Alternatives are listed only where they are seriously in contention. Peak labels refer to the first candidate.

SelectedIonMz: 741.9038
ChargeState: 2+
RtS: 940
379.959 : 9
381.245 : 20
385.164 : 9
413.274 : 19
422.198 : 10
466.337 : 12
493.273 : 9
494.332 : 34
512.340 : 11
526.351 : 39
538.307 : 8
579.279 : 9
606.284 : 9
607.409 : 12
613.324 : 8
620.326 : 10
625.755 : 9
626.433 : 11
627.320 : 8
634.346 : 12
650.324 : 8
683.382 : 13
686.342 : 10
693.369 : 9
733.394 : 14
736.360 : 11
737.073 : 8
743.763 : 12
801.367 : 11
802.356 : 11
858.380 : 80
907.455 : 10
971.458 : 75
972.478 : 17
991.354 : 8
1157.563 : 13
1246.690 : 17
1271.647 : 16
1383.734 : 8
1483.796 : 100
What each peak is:
- 413.274: b4+
- 422.198: y5+
- 494.332: b5-H2O+
- 512.340: b5+
- 579.279: y12++
- 607.409: b6-H2O+
- 627.320: y13-NH3++
- 733.394: parent-NH3++
- 801.367: y8+
- 858.380: y9+
- 971.458: y10+
- 1157.563: y12+
- 1246.690: b13+
- 1383.734: y14+
Suggested sequence: VLLSVLGNHQGAGFA (99%)
Mods: none; Calculated monoisotopic mass: 1481.7991 Da; Mass error: -4.1 ppm; Explained intensity: 45%; Bond coverage: 8 of 14; Observed mass: 1481.793 Da; Residues whose order the peaks leave open: N8-Q10, G11-G13, F14-A15

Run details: The peptides come from proteins digested with trypsin. MS/MS on timsTOF Pro, fragmentation by CID.